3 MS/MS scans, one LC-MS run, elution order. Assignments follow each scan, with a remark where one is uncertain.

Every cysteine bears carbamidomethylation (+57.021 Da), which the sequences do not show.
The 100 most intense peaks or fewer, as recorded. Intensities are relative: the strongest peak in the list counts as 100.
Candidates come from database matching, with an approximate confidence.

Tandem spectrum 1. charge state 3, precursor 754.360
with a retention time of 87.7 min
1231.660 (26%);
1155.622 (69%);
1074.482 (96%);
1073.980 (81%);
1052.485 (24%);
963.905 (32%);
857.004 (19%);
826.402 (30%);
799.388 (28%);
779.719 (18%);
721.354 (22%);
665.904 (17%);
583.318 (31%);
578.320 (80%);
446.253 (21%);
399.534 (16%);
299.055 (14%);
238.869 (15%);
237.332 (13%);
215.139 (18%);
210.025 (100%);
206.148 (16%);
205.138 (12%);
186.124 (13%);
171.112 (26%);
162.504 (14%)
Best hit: IGSCFVHFNGDSLNEHLEGK selected as M+1
Probability: 90%
Lower-ranked matches: none found
Matched intensity: 32%; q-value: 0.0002; Neutral mass: 2260.058 Da (M+1 peak); Residues the ladder does not order: S3-L13, N14-E15, H16-K20
Interpreted peaks:
| m/z | ion |
|---|---|
| 583.318 | y(5) |
| 826.402 | y(7) +NE |
| 1073.980 | y(19)²⁺ |
| 171.112 | b(2) +IG |
| 186.124 | y(2)-H2O |
| 1074.482 | y(19)²⁺+i |

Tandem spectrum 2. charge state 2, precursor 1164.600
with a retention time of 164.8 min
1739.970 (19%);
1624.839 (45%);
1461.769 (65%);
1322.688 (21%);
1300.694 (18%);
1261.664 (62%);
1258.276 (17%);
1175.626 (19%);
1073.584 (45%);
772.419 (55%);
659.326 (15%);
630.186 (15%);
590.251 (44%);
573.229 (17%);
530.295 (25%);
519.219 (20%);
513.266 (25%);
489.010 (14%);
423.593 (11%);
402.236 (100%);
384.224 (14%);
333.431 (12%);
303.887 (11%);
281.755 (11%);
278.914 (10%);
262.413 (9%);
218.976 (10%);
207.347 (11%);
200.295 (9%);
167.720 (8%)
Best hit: DFANAALYSLSTSTILEQPTGK selected as M+1
Probability: 90%
Lower-ranked matches: none found
Matched intensity: 70%; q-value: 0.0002; Neutral mass: 2327.185 Da (M+1 peak); Residues the ladder does not order: D1-A5, S9-L10, S11-T12, S13-I15, P19-K22
Interpreted peaks:
| m/z | ion |
|---|---|
| 402.236 | y(4) |
| 530.295 | y(5) +Q |
| 659.326 | y(6) +E |
| 772.419 | y(7) +L |
| 1073.584 | y(10) +STI |
| 1261.664 | y(12) +ST |
| 1461.769 | y(14) +SL |
| 1624.839 | y(15) +Y |
| 519.219 | b(5) |
| 590.251 | b(6) +A |
| 384.224 | y(4)-H2O |
| 513.266 | y(5)-NH3 |
| 573.229 | b(6)-NH3 |

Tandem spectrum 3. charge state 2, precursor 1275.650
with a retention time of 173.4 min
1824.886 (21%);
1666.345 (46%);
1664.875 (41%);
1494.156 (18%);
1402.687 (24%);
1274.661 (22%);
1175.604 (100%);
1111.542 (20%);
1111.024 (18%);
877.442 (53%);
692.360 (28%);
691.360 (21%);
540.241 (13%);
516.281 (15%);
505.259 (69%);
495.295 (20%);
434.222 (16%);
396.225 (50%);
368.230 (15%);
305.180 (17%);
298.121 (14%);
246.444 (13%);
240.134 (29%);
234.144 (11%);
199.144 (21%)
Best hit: VVLPMSVEEYQVGQLWSVAEASK selected as M+1
Probability: 75%
Lower-ranked matches: VVLPMSVEEYQ[Deamidated]VGQLWSVAEASK - 15%
Neutral mass: 2549.285 Da (M+1 peak)
Interpreted peaks, assuming the first:
| m/z | ion |
|---|---|
| 234.144 | y(2) +SK |
| 305.180 | y(3) +A |
| 434.222 | y(4) +E |
| 505.259 | y(5) +A |
| 691.360 | y(7) +SV |
| 877.442 | y(8) +W |
| 1175.604 | y(11) +GQL |
| 199.144 | b(2) +VV |
| 1111.024 | y(20)-NH3²⁺ |
| 692.360 | y(7)+i |

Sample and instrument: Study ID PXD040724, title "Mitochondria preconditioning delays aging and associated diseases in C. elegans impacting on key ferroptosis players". The sample was obtained from Caenorhabditis elegans. Sample conditions: material: whole worms; extract: tryptic digest of worm lysate. Protein digestion was performed with trypsin. The peptides were measured on Q Exactive.